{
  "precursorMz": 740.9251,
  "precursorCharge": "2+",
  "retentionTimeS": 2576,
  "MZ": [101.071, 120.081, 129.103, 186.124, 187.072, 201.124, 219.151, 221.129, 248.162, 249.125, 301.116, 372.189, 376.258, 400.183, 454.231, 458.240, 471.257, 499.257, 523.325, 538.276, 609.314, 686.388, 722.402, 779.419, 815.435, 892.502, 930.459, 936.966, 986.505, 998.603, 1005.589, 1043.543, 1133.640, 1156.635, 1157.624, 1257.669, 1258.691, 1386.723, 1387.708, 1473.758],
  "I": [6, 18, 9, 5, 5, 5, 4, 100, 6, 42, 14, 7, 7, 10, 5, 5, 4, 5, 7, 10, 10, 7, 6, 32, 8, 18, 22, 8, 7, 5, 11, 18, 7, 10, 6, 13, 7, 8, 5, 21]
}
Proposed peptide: SLFGALLGLAPHER
Match probability: 99%
Other possibilities: none in contention
Monoisotopic mass: 1479.8198 Da
Precursor mass error: +10.7 ppm
Intensity explained: 24%
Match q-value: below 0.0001
Organism: Nitratidesulfovibrio vulgaris
Neutral mass: 1479.836 Da
Residues the ladder does not order: S1-L2, G4-A5, P11-R14
Ion assignments:
120.081,imm. F
201.124,b2+
458.240,b5-H2O+
538.276,y4+
609.314,y5+
722.402,y6+
779.419,y7+
892.502,y8+
1005.589,y9+
1133.640,y11+

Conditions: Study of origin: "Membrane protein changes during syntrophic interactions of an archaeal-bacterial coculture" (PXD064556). Species in the dataset: Nitratidesulfovibrio vulgaris str. Hildenborough and Methanococcus maripaludis S2. Sample details: material: whole cells; medium: CCMA medium, anaerobic, 37 °C; time: stationary phase. The proteins underwent trypsin digestion. Mass spectrometer: Orbitrap Exploris 480. Fragmentation method: HCD.